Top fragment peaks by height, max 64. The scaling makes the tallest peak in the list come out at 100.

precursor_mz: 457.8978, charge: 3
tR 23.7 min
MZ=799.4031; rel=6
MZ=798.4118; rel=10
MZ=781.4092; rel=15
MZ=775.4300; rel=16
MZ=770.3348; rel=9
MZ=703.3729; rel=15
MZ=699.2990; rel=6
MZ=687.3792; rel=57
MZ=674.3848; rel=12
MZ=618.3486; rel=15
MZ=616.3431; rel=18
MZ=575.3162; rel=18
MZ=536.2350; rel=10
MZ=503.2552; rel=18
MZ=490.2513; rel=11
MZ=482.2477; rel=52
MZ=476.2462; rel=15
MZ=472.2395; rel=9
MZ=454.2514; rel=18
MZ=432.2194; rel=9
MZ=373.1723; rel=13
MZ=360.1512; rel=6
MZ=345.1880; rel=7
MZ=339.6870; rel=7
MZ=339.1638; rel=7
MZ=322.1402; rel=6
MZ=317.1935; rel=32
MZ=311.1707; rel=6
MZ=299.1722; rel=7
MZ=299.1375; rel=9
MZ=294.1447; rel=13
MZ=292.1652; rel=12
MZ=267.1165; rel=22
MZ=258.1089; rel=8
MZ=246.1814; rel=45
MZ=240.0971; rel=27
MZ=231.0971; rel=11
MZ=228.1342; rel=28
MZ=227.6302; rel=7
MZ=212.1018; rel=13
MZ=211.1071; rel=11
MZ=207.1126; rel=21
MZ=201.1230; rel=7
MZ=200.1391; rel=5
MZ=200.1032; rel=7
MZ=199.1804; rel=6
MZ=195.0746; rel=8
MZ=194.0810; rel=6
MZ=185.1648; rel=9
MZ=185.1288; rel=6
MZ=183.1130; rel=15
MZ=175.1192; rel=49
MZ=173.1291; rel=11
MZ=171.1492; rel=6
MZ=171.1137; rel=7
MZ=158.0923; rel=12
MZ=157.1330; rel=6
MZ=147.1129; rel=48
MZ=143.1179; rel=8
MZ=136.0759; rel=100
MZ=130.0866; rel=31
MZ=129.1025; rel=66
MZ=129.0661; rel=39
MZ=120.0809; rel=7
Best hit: EQVAYYKEDVK
ID confidence: very high
Not ruled out: nothing close
Mods: none; Chemical formula: C62H94N14O21; Monoisotopic mass: 1370.6718 Da; Error: -0.2 ppm; Intensity explained: 36%; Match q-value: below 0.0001; Protein: Pyruvate dehydrogenase E1 component (aceE, B4F0Y8); Residues: 553-563; Taxon: Proteus mirabilis; Stretches of unproven order: E1-Q2, V3-Y5, E8-D9
Labelled peaks: 147.1129 (y1) | 246.1814 (y2) | 490.2513 (y4) | 618.3486 (y5) | 781.4092 (y6) | 258.1089 (b2) | 129.1025 (y1-H2O) | 130.0866 (y1-NH3) | 472.2395 (y4-H2O) | 240.0971 (b2-H2O) | 339.1638 (b3-H2O) | 373.1723 (int KED) | 536.2350 (int YKED) | 136.0759 (immonium Y)
Likely interfering peptide: VQALADAAR [z=2] - 175.1192 (y1) | 228.1342 (b2) | 299.1722 (b3) | 317.1935 (y3) | 432.2194 (y4) | 503.2552 (y5) | 616.3431 (y6) | 687.3792 (y7)

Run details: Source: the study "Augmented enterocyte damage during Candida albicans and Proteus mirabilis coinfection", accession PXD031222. Species listed for the study: Candida albicans and Proteus mirabilis HI4320. Sample details: strain: HI4320; medium: KBM cell culture medium; treatment: none (unconditioned medium); time: 5 h. The protein sample was treated with trypsin for digestion. The instrument was Q Exactive HF.